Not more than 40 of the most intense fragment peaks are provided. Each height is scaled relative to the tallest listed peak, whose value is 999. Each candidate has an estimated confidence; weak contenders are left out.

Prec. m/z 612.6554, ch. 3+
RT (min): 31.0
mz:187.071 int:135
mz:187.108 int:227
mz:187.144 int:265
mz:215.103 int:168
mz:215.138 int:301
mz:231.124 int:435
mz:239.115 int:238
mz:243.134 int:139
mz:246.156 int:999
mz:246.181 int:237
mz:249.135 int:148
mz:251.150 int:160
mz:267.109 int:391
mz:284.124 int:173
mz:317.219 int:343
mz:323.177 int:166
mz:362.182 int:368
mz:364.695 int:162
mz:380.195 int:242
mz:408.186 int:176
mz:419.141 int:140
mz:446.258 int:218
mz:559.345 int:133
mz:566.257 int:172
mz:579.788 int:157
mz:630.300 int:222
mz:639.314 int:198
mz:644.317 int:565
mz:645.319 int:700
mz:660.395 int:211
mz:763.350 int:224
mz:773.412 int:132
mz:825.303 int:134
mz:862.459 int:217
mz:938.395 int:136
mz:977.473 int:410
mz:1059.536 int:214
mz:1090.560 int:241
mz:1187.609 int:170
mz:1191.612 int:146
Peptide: KHELHTLDSDTLEAVK
How sure: very high, 99%
Other possibilities: none
Modifications: none
Error: +1.0 ppm
Bond coverage: 9 of 15
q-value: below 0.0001
Protein match: Nucleolar GTP-binding protein 1 (LMXM_32_1870, E9B423)
Location: 475-490
Explained peaks:
ion	m/z
y2	246.181
b2-NH3	249.135
y3	317.219
b5++	323.177
int(HEL-H2O)	362.182
b6-H2O++	364.695
int(HEL)	380.195
int(DSDT)	419.141
y4	446.258
y5	559.345
b10-H2O++	579.788
b11-H2O++	630.300
b11++	639.314
y6	660.395
y8	862.459
y9	977.473
y10	1090.560
y11	1191.612

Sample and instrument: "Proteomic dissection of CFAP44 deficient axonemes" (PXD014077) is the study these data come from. Source organism: Leishmania mexicana MHOM/GT/2001/U1103. Conditions of this sample: strain: MHOM/GT/2001/U1103 Cas9 T7; material: flagellar skeletons (axonemes) of promastigotes; genotype: parental (Cas9 T7); extract: detergent- and salt-insoluble flagellar skeleton fraction. Protease used: trypsin. Acquired on Q Exactive with HCD.